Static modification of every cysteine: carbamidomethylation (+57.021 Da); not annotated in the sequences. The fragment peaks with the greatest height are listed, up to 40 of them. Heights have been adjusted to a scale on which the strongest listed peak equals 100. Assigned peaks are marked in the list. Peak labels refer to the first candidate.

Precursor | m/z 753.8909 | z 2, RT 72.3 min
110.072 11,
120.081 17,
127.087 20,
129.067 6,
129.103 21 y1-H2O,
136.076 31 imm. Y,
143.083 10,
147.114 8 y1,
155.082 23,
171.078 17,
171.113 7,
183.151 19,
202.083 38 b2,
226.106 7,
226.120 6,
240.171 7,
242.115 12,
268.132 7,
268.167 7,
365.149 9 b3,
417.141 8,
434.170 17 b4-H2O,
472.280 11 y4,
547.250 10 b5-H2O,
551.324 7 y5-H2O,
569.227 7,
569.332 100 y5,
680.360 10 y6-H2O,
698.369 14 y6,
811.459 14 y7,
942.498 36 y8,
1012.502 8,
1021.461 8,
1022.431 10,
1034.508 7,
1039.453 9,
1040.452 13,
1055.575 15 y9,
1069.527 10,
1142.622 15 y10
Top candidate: SNYSIMLEPPEVK
Chance of being right: 0.90
Modified residues: none
Elemental formula: C67H107N15O22S
Error: +15.7 ppm
Stretches of unproven order: S1-N2, P10-V12

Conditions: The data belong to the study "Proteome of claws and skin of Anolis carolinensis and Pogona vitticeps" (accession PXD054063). The study's record names Anolis carolinensis and Pogona vitticeps. Sample conditions: material: back skin. The proteins underwent trypsin digestion. The mass spectrometer used was Orbitrap Exploris 480, with HCD as the fragmentation method.